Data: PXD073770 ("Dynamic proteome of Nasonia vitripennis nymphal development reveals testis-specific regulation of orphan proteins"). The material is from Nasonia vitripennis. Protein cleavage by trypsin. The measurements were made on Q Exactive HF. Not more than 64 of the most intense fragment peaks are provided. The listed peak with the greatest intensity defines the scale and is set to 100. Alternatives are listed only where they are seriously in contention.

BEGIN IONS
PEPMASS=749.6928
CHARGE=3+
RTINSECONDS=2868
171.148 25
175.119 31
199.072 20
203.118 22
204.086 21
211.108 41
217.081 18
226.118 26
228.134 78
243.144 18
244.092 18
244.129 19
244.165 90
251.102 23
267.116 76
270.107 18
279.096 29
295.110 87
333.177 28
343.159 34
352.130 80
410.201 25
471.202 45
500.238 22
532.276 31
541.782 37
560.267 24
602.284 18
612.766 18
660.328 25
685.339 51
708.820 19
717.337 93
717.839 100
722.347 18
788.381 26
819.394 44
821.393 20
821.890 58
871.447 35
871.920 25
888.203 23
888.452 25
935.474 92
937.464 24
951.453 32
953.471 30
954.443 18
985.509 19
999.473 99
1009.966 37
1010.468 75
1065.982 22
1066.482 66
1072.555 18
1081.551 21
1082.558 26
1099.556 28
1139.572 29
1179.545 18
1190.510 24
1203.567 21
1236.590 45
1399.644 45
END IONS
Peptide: VQDYVN(+0.98)KYGLDYQQAQGEK [high]; VQDYVNKYGLDYQQAQGEK at M+1 [very low]
The 1 Da shift has two readings: isotope or deamidation.
Theoretical neutral mass: 2246.0491 Da | Error: +3.3 ppm | Matched intensity: 26% | Bond coverage: 12 of 18 | Protein match: Uncharacterized protein (A0A7M7G0T6) | Organism: Nasonia vitripennis
Annotation, assuming the first:
| m/z | ion |
|---|---|
| 211.11 | b(2)-NH3 |
| 228.13 | b(2) |
| 333.18 | y(3) |
| 343.16 | b(3) |
| 532.28 | y(5) |
| 660.33 | y(6) |
| 788.38 | y(7) |
| 821.89 | y(14)++ |
| 951.45 | y(8) |
| 1010.47 | y(17)++ |
| 1065.98 | y(18)-NH3++ |
| 1066.48 | y(9) |
| 1179.55 | y(10) |
| 1236.59 | y(11) |
| 1399.64 | y(12) |